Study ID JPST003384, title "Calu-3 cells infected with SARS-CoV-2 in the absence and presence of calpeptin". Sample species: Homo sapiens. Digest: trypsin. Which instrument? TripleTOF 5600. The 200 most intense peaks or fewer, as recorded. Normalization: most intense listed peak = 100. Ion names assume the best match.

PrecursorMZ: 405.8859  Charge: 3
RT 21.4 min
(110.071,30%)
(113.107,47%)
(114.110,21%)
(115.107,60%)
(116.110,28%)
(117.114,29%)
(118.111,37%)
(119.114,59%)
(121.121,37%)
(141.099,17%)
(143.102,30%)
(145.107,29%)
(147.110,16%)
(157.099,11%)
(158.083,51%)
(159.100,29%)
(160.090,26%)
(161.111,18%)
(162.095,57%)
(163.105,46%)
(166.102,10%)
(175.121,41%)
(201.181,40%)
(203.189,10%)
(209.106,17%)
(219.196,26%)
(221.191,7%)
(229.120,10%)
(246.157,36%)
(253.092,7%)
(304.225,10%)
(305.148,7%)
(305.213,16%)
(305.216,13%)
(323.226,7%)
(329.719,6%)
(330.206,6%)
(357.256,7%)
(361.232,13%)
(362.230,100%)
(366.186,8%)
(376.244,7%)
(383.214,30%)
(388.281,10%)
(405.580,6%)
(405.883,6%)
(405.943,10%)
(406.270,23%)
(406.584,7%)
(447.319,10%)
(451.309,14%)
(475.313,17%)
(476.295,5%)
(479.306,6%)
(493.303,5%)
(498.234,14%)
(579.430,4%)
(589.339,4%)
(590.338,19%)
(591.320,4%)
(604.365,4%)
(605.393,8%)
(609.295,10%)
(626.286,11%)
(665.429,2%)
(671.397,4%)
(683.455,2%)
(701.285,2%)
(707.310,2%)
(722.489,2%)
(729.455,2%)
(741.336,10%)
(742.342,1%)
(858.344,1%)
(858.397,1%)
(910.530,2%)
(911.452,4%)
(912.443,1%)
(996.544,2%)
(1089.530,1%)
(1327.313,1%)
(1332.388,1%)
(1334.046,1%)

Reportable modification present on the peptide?
Yes. To report: an iTRAQ 8-plex tag on the N-terminus.

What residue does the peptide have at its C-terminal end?
Arginine, symbol R.

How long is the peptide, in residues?
The peptide is 8 residues long.

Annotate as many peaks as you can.
175.121 → y1
246.157 → y2
383.214 → y3
498.234 → y4
626.286 → y5
741.336 → y6
362.230 → b1
475.313 → b2
590.338 → b3
366.186 → y3-NH3
447.319 → a2
405.883 → precursor^3
110.071 → H immonium
305.213 → tag ion
113.107 → reporter ion
114.110 → reporter ion
115.107 → reporter ion
116.110 → reporter ion
117.114 → reporter ion
118.111 → reporter ion
119.114 → reporter ion
121.121 → reporter ion
742.342 → y6 M+1

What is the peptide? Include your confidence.
1) [+304.2054]-GLDQDHAR (prob. 99%)

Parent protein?
Tight junction protein 2 (TJP2, Q9UDY2), residues 204 to 211.

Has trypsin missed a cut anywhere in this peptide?
No.

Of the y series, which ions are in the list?
y1, y2, y3, y4, y5 and y6.

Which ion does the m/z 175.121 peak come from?
Identity of m/z 175.121: y1 - the last residue (R), charge 1+.